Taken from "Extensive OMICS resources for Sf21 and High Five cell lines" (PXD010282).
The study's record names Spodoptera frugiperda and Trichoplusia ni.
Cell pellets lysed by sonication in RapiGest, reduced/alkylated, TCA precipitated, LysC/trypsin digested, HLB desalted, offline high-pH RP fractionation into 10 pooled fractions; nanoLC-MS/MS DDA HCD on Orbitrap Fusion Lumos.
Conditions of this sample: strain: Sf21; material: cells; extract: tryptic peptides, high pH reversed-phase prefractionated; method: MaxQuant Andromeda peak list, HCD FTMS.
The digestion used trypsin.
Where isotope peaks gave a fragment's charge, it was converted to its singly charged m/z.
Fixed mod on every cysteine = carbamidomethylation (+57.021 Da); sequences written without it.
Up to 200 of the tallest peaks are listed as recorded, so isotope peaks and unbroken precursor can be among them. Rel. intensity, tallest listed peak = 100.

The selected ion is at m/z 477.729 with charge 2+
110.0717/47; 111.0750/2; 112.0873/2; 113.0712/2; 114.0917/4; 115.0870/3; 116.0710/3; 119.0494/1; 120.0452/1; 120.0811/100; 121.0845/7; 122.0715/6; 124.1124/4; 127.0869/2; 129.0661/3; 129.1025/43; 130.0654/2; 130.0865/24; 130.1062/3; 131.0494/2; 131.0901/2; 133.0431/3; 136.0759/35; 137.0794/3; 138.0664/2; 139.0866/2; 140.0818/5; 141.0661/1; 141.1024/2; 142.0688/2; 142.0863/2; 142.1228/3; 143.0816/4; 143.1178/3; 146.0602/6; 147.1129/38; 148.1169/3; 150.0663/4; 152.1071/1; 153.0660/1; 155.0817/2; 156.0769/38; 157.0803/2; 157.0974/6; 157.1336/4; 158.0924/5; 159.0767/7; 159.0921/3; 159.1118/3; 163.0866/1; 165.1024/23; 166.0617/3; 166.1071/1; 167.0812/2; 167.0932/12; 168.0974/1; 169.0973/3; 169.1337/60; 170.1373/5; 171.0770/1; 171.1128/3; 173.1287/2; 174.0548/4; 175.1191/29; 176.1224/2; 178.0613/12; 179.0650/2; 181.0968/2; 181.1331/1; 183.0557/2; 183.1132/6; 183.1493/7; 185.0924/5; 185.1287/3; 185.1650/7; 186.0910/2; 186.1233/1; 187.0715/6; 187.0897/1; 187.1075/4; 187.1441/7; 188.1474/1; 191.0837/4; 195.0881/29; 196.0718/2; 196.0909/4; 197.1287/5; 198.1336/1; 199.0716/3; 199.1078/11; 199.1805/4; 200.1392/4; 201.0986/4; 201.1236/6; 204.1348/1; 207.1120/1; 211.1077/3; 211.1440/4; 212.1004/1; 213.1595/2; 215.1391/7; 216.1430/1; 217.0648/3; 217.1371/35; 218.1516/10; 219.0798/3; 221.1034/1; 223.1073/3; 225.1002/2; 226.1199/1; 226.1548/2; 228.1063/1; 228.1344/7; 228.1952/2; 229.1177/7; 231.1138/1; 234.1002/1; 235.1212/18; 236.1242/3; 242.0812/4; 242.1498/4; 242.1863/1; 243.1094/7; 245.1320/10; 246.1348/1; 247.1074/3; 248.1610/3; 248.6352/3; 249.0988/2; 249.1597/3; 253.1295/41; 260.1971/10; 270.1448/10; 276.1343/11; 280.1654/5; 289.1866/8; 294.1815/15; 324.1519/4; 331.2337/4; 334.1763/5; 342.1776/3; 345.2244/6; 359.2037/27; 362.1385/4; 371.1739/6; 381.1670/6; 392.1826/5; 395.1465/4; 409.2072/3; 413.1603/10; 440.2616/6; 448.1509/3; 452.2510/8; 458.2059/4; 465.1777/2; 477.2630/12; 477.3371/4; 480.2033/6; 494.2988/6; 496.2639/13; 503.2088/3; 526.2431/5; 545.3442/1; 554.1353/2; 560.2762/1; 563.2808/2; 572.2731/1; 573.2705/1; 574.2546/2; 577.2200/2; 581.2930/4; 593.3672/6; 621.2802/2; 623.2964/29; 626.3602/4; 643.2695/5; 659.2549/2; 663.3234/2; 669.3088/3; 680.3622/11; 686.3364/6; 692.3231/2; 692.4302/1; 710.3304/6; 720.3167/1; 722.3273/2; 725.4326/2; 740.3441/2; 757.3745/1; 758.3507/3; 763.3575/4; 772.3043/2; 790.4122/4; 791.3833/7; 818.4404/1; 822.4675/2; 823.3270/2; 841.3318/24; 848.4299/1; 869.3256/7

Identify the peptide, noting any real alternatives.
LMSPICPH
Reliability: 99%

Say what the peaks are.
110.07: Imm-H
111.08: Imm-H isotope
133.04: Imm-C(cam)
138.07: y(1)-H2O
156.08: y(1)
157.08: y(1) isotope
217.14: a(2)
235.12: y(2)-H2O
236.12: y(2)-H2O isotope
245.13: b(2)
246.13: b(2) isotope
253.13: y(2)
395.15: y(3)-H2O
413.16: y(3)
526.24: y(4)
623.30: y(5)
692.32: y(6)-H2O
710.33: y(6)

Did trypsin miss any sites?
No missed sites.

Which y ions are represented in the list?
y1, y2, y3, y4, y5 and y6.

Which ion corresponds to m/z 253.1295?
The peak at m/z 253.1295 comes from y(2), that is, the last 2 residues (PH), charge 1+.

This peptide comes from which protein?
leucine--tRNA ligase (SFRICE_013336, A0A2H1W166, Spodoptera frugiperda), residues 863 to 870 (shared; other genes: 2).